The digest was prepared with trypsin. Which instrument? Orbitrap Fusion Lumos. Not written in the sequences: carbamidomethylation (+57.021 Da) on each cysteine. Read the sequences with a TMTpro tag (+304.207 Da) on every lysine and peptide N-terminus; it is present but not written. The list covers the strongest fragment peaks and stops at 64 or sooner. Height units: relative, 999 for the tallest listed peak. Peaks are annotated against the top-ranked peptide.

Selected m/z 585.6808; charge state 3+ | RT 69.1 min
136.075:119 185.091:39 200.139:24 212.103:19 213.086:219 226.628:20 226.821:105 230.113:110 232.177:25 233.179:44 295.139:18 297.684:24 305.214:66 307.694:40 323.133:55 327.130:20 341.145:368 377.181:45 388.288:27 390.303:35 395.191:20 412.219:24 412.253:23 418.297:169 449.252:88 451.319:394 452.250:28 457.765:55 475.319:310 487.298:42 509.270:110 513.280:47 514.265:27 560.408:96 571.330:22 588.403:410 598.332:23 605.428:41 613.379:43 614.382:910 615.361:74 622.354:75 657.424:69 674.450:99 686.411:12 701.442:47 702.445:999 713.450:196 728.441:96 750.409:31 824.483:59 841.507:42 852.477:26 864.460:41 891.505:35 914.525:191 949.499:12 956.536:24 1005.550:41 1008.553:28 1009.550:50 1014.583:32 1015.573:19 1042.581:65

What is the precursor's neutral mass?
(m/z − 1.00728) × 3 = 1754.021 Da.

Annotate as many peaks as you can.
y1 +K (451.319); y2 +Y (614.382); y2++ (307.694); y3 +V (713.450); y4 +Q (841.507); y5 +D (956.536); b1 +L (418.297); b2 +G (475.319); b3 +L (588.403); b4 +N (702.445); b6 +PD (914.525); b7 +Q (1042.581); y4-NH3 (824.483); a1 (390.303); a3 (560.408); a4 (674.450); a7 (1014.583); int. PD-CO (185.091); int. NP (212.103); int. PD (213.086); int. NPD (327.130); int. PDQ (341.145); Imm-Y (136.075); whole tag (305.214)

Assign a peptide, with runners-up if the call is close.
LGLNPDQVYK
P(correct): 99%
Close rivals: none close
Probable co-eluting peptide: M(+15.99)GLQNYLQAQIR/3 at m/z 585.66, with y4 (487.298); b2 (509.270); b3 (622.354); y6 (728.441); b4 (750.409); b5 (864.460); y7 (891.505); y8 (1005.550)